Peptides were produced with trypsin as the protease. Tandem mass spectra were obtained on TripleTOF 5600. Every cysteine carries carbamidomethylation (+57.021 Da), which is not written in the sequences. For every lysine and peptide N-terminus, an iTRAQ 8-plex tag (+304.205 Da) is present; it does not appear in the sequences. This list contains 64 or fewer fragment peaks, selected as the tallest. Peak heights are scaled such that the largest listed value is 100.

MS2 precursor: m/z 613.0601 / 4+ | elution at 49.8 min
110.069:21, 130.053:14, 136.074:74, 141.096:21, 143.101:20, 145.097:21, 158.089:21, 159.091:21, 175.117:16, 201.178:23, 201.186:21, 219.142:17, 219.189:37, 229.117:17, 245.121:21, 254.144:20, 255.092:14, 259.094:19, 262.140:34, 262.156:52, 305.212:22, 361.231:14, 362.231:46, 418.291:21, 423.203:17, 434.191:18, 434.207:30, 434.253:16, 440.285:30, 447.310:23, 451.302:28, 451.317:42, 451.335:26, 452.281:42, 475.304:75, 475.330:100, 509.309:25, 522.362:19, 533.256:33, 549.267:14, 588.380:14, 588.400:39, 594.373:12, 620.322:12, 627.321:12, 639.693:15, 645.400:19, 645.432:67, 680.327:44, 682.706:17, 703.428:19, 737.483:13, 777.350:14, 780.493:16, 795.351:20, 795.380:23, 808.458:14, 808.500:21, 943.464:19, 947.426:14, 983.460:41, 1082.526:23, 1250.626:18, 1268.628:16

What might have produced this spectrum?
GILGYTEDDVVSTDFVGDSR
Assignment confidence: 99%
Other candidates: none found

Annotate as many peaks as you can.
{"imm Y": 136.074, "b4": 645.432, "y2": 262.156, "b1": 362.231, "y6": 680.327, "y9": 983.460, "b3": 588.400, "y10-NH3²⁺": 533.256, "y4": 434.207, "y10": 1082.526, "whole tag": 305.212, "y2-NH3": 245.121, "b5": 808.500, "y7": 795.351, "b9-H2O": 1250.626, "a5": 780.493, "y1": 175.117, "b9": 1268.628, "y7-H2O": 777.350}